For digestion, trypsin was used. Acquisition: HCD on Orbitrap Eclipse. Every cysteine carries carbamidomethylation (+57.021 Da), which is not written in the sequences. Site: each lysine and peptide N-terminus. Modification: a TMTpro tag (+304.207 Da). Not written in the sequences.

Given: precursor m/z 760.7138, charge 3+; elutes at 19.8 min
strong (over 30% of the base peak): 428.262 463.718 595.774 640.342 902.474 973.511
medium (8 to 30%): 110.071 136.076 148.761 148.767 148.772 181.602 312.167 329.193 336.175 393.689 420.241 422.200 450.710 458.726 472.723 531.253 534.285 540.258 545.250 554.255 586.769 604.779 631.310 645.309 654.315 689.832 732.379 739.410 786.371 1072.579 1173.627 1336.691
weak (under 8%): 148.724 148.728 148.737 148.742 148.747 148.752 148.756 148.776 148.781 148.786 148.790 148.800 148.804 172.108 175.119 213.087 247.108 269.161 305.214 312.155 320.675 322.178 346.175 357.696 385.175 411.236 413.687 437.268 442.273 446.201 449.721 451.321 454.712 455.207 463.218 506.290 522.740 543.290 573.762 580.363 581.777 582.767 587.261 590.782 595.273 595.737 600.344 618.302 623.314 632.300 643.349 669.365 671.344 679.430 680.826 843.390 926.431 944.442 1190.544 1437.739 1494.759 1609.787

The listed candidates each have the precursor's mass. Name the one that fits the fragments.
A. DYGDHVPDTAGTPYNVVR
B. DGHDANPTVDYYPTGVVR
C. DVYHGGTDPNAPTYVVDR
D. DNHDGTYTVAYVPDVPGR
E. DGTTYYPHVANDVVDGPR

Candidate D. Matching b and y ions: 2 for A, 2 for B, 3 for C, 29 for D and 4 for E.

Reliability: 0.99
Fragment matches:
  175.119 y1 +R
  329.193 y3 +PG
  428.262 y4 +V
  543.290 y5 +D
  640.342 y6 +P
  320.675 y6^2+
  739.410 y7 +V
  902.474 y8 +Y
  973.511 y9 +A
  1072.579 y10 +V
  1173.627 y11 +T
  1336.691 y12 +Y
  1437.739 y13 +T
  1494.759 y14 +G
  1609.787 y15 +D
  420.241 b1 +D
  534.285 b2 +N
  671.344 b3 +H
  336.175 b3^2+
  786.371 b4 +D
  393.689 b4^2+
  843.390 b5 +G
  422.200 b5^2+
  944.442 b6 +T
  472.723 b6^2+
  554.255 b7^2+ +Y
  604.779 b8^2+ +T
  654.315 b9^2+ +V
  689.832 b10^2+ +A
  312.167 y3-17
  411.236 y4-17
  623.314 y6-17
  385.175 b4-17^2+
  413.687 b5-17^2+
  926.431 b6-18
  463.718 b6-18^2+
  545.250 b7-18^2+
  1190.544 b8-18
  595.774 b8-18^2+
  645.309 b9-18^2+
  680.826 b10-18^2+
  506.290 a2
  643.349 a3
  213.087 internal-PD
  312.155 internal-VPD
  110.071 imm(H)
  136.076 imm(Y)
  305.214 whole tag